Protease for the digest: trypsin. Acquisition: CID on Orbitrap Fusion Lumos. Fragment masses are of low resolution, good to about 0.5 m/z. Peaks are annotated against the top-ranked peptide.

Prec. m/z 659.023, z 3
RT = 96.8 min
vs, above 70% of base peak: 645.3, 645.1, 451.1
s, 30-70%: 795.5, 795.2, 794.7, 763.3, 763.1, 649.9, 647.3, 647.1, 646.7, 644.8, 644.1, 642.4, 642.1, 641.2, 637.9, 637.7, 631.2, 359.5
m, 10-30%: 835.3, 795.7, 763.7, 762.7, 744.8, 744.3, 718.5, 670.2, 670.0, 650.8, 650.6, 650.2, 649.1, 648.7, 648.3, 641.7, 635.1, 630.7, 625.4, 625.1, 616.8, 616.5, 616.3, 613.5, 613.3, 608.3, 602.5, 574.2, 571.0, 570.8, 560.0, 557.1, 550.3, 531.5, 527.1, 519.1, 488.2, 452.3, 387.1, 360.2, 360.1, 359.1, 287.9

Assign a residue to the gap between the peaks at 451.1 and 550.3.
The gap comes to 99.2. The residue that fits is valine (V), residue mass 99.1.

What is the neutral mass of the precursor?
It is 1974.047 Da, since (m/z − 1.00728) × 3 gives that value.

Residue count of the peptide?
Peptide length = 15 residues.

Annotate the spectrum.
451.1 = y1, 550.3 = y2, 718.5 = y4, 571.0 = y8++, 644.8 = y9++, 744.3 = y11++, 795.2 = y12++, 387.1 = b3, 488.2 = b4, 835.3 = b7, 763.3 = b14++, 452.3 = y1 isotope

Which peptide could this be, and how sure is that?
[+42.0106]-MNVTSLFSFTSPAVK[+304.2071] (99%)

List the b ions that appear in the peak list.
b3, b4, b7 and b14.

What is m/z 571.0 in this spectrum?
The annotation at m/z 571.0 is y8++, which stands for the last 8 residues (SFTSPAVK), charge 2+.

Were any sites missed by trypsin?
It has none.

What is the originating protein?
Mothers against decapentaplegic homolog 1 (SMAD1, Q15797), residues 1 to 15.